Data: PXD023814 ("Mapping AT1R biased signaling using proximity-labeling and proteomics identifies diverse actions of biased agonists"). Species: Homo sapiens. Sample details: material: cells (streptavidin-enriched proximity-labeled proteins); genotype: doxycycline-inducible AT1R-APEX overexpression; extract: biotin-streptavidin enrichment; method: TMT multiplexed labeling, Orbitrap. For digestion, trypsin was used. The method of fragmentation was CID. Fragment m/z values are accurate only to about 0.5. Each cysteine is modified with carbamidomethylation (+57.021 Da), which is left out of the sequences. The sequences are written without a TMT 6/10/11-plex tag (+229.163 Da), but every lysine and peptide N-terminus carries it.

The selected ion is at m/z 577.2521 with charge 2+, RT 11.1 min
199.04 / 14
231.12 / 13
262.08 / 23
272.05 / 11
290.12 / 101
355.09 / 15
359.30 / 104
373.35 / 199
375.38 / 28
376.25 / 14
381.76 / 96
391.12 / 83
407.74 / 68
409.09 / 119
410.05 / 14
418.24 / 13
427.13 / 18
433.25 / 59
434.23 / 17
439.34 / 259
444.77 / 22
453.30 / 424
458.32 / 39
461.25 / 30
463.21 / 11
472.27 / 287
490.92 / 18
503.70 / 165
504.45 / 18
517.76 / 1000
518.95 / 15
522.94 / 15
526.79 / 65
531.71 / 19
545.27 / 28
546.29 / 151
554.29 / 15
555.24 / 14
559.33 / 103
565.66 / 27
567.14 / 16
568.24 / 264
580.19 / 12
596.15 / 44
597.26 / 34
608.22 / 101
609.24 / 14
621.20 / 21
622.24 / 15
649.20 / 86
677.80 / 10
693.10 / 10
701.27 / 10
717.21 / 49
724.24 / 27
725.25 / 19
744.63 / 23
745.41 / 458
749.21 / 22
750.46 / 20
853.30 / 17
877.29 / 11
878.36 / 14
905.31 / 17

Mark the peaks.
373.35 → b4++
391.12 → y3-H2O
409.09 → y3
410.05 → y3 isotope
433.25 → a2
453.30 → b5++
461.25 → b2
517.76 → b6++
546.29 → y4
568.24 → precursor-H2O++
608.22 → b3
609.24 → b3 isotope
745.41 → b4

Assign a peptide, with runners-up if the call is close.
1. ACFHCET: 99%

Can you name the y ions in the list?
y3 and y4.

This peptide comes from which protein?
LIM and SH3 domain protein 1 (LASP1, Q14847), residues 28 to 34.

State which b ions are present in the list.
b2, b3, b4, b5 and b6.